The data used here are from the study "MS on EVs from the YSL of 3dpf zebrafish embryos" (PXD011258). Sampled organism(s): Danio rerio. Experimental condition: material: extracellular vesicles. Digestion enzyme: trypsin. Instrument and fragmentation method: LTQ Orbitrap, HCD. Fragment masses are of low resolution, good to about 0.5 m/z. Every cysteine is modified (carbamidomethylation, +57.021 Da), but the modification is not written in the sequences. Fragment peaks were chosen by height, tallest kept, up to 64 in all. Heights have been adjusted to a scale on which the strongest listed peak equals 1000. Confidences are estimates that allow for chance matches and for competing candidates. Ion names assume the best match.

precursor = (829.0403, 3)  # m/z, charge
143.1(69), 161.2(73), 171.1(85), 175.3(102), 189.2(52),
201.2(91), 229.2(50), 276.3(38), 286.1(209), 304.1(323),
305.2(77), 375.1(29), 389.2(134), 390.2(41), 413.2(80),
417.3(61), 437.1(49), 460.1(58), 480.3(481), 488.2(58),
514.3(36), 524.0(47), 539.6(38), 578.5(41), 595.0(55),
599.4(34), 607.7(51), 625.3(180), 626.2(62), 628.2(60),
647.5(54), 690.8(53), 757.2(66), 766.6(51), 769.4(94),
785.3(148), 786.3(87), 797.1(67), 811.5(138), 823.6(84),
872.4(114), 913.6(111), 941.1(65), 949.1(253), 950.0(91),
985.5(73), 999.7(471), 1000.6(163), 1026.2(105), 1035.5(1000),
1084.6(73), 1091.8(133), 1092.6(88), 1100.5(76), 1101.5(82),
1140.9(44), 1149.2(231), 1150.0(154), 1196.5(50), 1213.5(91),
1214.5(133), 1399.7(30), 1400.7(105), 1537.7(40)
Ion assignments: 175.3 -> y1, 276.3 -> y2, 413.2 -> y3, 625.3 -> y5, 785.3 -> y6, 872.4 -> y7, 985.5 -> y8, 1100.5 -> y9, 1213.5 -> y10, 1399.7 -> y12, 913.6 -> y15++, 949.1 -> y16++, 999.7 -> y17++, 1091.8 -> y19++, 1149.2 -> y20++, 189.2 -> b2, 304.1 -> b3, 417.3 -> b4, 488.2 -> b5, 1196.5 -> y10-NH3, 171.1 -> b2-H2O, 286.1 -> b3-H2O, 161.2 -> a2, 389.2 -> a4, 626.2 -> y5 isotope, 786.3 -> y6 isotope
First choice: STDIATACEHSVLDLSCPDHTR, probability 99%
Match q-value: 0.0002 | Precursor neutral mass: 2484.099 Da | Residues whose order the peaks leave open: S1-T2, C8-H10, S11-V12, P18-D19